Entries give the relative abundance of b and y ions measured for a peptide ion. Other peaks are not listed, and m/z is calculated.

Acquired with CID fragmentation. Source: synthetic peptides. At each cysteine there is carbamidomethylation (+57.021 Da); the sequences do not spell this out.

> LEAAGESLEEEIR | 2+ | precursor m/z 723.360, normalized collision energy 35
243.134; 160 "b2+"
288.203; 110 "y2+"
314.171; 170 "b3+"
385.208; 110 "b4+"
417.246; 120 "y3+"
442.230; 40 "b5+"
531.259; 40 "y9++"
546.288; 300 "y4+"
566.778; 20 "y10++"
571.272; 220 "b6+"
602.296; 539 "y11++"
658.304; 120 "b7+"
666.818; 60 "y12++"
675.331; 460 "y5+"
771.388; 150 "b8+"
788.415; 340 "y6+"
875.447; 999 "y7+"
900.431; 130 "b9+"
1004.490; 280 "y8+"
1029.474; 90 "b10+"
1061.511; 909 "y9+"
1132.548; 440 "y10+"
1158.516; 100 "b11+"
1203.585; 509 "y11+"
1271.600; 120 "b12+"

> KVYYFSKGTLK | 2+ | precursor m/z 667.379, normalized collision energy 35
228.171; 55 "b2+"
260.197; 22 "y2+"
361.245; 22 "y3+"
391.234; 88 "b3+"
418.266; 121 "y4+"
472.266; 77 "y8++"
487.261; 22 "b8++"
537.785; 33 "b9++"
546.361; 55 "y5+"
553.798; 384 "y9++"
554.297; 329 "b4+"
594.327; 165 "b10++"
603.332; 999 "y10++"
633.393; 209 "y6+"
701.366; 88 "b5+"
780.461; 362 "y7+"
788.398; 33 "b6+"
916.493; 77 "b7+"
943.525; 329 "y8+"
973.514; 22 "b8+"
1074.562; 44 "b9+"
1106.588; 724 "y9+"
1187.646; 132 "b10+"
1205.656; 263 "y10+"

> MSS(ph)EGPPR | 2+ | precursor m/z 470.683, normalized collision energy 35
175.119; 90 "y1+"
213.627; 20 "y4++"
219.080; 340 "b2+"
272.172; 120 "y2+"
361.647; 20 "y6++"
369.224; 989 "y3+"
386.078; 130 "b3+"
405.163; 90 "y7++"
426.246; 999 "y4+"
515.121; 90 "b4+"
555.289; 280 "y5+"
572.142; 160 "b5+"
669.195; 30 "b6+"
722.287; 599 "y6+"
766.248; 30 "b7+"
809.319; 579 "y7+"

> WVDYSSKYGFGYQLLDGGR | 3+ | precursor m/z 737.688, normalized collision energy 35
259.140; 20 "y5++"
286.155; 50 "b2+"
289.162; 50 "y3+"
379.711; 20 "y7++"
401.182; 50 "b3+"
404.189; 100 "y4+"
461.243; 30 "y8++"
489.754; 20 "y9++"
515.237; 20 "b8++"
517.273; 140 "y5+"
543.748; 20 "b9++"
563.288; 80 "y10++"
564.245; 40 "b4+"
591.799; 50 "y11++"
617.282; 40 "b10++"
630.357; 230 "y6+"
645.793; 40 "b11++"
651.277; 60 "b5+"
673.330; 130 "y12++"
727.325; 210 "b12++"
758.416; 120 "y7+"
780.894; 70 "y14++"
791.354; 160 "b13++"
824.410; 230 "y15++"
847.896; 80 "b14++"
866.404; 90 "b7+"
904.438; 170 "b15++"
905.942; 150 "y16++"
921.479; 80 "y8+"
961.952; 40 "b16++"
963.455; 999 "y17++"
978.500; 60 "y9+"
990.462; 20 "b17++"
1012.989; 60 "y18++"
1018.973; 30 "b18++"
1029.468; 50 "b8+"
1086.489; 30 "b9+"
1125.569; 10 "y10+"
1182.590; 20 "y11+"
1233.557; 30 "b10+"
1345.654; 20 "y12+"
1453.642; 10 "b12+"

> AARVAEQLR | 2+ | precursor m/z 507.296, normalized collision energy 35
175.119; 359 "y1+"
199.629; 16 "b4++"
235.148; 16 "b5++"
288.203; 109 "y2+"
299.183; 281 "b3+"
308.674; 31 "y5++"
358.208; 62 "y6++"
363.698; 125 "b7++"
398.251; 203 "b4+"
416.262; 718 "y3+"
420.240; 78 "b8++"
436.259; 281 "y7++"
469.288; 234 "b5+"
471.778; 312 "y8++"
545.304; 281 "y4+"
598.331; 843 "b6+"
616.341; 843 "y5+"
715.410; 999 "y6+"
726.389; 624 "b7+"
839.473; 671 "b8+"

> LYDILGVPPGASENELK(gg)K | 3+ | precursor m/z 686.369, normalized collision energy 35
277.155; 20 "b2+"
392.182; 90 "b3+"
505.266; 80 "b4+"
593.807; 10 "y10++"
618.350; 170 "b5+"
642.333; 999 "y11++"
675.371; 30 "b6+"
720.378; 380 "y13++"
774.440; 90 "b7+"
776.920; 220 "y14++"
833.462; 40 "y15++"
890.976; 80 "y16++"
1186.606; 10 "y10+"
1283.659; 10 "y11+"

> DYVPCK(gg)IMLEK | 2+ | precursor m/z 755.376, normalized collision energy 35
279.098; 60 "b2+"
378.166; 30 "b3+"
389.239; 10 "y3+"
520.280; 20 "y4+"
566.796; 999 "y8++"
616.331; 180 "y9++"
633.364; 10 "y5+"
697.862; 50 "y10++"
1132.585; 300 "y8+"
1363.638; 10 "b10+"

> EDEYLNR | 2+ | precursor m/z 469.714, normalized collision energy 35
175.119; 90 "y1+"
245.077; 30 "b2+"
289.162; 999 "y2+"
347.680; 40 "y5++"
374.119; 30 "b3+"
402.246; 919 "y3+"
537.183; 20 "b4+"
565.309; 360 "y4+"
650.267; 20 "b5+"
694.352; 80 "y5+"

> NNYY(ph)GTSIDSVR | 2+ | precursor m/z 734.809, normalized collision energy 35
229.093; 60 "b2+"
274.187; 30 "y2+"
361.219; 190 "y3+"
392.156; 270 "b3+"
476.246; 669 "y4+"
589.330; 220 "y5+"
620.766; 500 "y10++"
635.186; 320 "b4+"
676.362; 559 "y6+"
677.787; 270 "y11++"
692.208; 80 "b5+"
777.410; 140 "y7+"
793.255; 110 "b6+"
834.432; 809 "y8+"
880.287; 50 "b7+"
993.371; 100 "b8+"
1077.461; 999 "y9+"
1108.398; 110 "b9+"
1195.430; 20 "b10+"
1240.525; 470 "y10+"
1294.499; 40 "b11+"

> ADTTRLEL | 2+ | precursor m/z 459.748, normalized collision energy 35
132.102; 78 "y1+"
187.071; 143 "b2+"
261.145; 130 "y2+"
265.668; 26 "y4++"
288.119; 78 "b3+"
316.192; 39 "y5++"
329.680; 169 "b6++"
366.716; 221 "y6++"
374.229; 117 "y3+"
389.167; 26 "b4+"
394.201; 999 "b7++"
424.230; 39 "y7++"
530.330; 104 "y4+"
545.268; 234 "b5+"
631.377; 156 "y5+"
658.352; 337 "b6+"
732.425; 428 "y6+"
787.394; 973 "b7+"
847.452; 26 "y7+"

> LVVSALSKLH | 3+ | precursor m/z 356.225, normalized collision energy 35
213.160; 110 "b2+"
334.708; 10 "y6++"
378.224; 40 "y7++"
427.758; 999 "y8++"
477.293; 100 "y9++"
484.288; 20 "y4+"